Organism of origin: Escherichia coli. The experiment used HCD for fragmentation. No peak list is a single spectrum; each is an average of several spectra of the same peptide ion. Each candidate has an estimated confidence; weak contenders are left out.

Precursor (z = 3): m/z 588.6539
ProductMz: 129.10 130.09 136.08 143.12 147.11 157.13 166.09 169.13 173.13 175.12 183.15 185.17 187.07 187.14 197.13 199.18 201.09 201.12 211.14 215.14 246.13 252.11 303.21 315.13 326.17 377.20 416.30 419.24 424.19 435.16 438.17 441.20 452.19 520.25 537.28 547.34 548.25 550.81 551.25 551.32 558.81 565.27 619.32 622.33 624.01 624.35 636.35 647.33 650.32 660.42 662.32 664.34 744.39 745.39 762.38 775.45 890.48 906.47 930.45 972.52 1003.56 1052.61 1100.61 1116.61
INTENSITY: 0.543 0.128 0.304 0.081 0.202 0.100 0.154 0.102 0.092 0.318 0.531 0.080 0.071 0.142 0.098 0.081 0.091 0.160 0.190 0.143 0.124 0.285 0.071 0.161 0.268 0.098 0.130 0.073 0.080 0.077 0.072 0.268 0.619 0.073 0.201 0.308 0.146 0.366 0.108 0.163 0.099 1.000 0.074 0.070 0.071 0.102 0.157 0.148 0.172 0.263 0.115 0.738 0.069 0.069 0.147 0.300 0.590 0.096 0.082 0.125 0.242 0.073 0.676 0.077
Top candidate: HNGE[+14.0157]IVPLDDIMLRK
Certainty: 0.99
Alternatives: none found
PTMs: methylation on E4
Chemical formula: C77H130N22O23S
Calculated monoisotopic mass: 1762.9400 Da
Source protein: Magnesium-transporting ATPase, P-type 1 (mgtA, P0ABB8)
Residues: 483-497
Organism: Escherichia coli
Stretches of unproven order: H1-N2, G3-E4
Peak identities: 147.11 (y1), 303.21 (y2), 416.30 (y3), 547.34 (y4), 660.42 (y5), 775.45 (y6), 890.48 (y7), 1003.56 (y8), 1100.61 (y9), 550.81 (y9^2), 252.11 (b2), 452.19 (b4), 565.27 (b5), 664.34 (b6), 129.10 (y1-H2O), 130.09 (y1-NH3), 435.16 (b4-NH3), 548.25 (b5-NH3), 424.19 (a4), 537.28 (a5), 636.35 (a6), 169.13 (internal-VP-CO), 183.15 (internal-PL-CO), 197.13 (internal-VP), 201.09 (internal-GE[+14.0157]), 211.14 (internal-PL), 315.13 (internal-NGE[+14.0157]), 326.17 (internal-PLD), 441.20 (internal-PLDD), 551.32 (y9^2+i)